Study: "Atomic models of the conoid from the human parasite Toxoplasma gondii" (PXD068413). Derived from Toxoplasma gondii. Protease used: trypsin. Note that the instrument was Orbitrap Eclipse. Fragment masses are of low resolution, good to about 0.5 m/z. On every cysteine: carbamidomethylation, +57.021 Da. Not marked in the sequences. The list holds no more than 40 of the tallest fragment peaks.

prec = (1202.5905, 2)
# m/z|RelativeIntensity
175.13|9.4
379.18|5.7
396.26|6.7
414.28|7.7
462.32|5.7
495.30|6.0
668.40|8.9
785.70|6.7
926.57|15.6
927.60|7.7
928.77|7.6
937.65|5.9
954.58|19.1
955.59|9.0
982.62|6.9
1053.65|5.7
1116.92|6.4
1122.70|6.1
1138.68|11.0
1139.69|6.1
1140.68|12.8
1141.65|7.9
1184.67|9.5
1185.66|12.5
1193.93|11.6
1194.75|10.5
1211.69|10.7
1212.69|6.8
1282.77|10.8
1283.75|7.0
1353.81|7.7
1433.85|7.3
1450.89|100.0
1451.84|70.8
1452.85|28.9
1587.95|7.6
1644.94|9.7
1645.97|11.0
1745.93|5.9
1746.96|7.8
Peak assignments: 175.13 -> y(1) | 668.40 -> y(5) | 982.62 -> y(8) | 1053.65 -> y(9) | 1140.68 -> y(10) | 1211.69 -> y(11) | 1282.77 -> y(12) | 1353.81 -> y(13) | 1450.89 -> y(14) | 1587.95 -> y(15) | 1644.94 -> y(16) | 1745.93 -> y(17) | 1116.92 -> y(22)^2 | 954.58 -> b(10) | 1433.85 -> y(14)-17 | 785.70 -> y(15)-18^2 | 414.28 -> b(5)-18 | 926.57 -> a(10) | 1193.93 -> precursor-18^2 | 955.59 -> b(10)+i | 1141.65 -> y(10)+i | 1212.69 -> y(11)+i | 1283.75 -> y(12)+i | 1451.84 -> y(14)+i | 1645.97 -> y(16)+i | 1746.96 -> y(17)+i
Possible sequences:
#1 TATTGVQTGHPAAASASQVSCVFR (prob. 99%)
Modified residues: only the fixed ones; Calculated monoisotopic mass: 2403.1601 Da; Mass error: +2.6 ppm; Bonds covered: 13 of 23; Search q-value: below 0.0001; Residues the ladder does not order: T1-A2, T3-Q7, S17-V19, S20-F23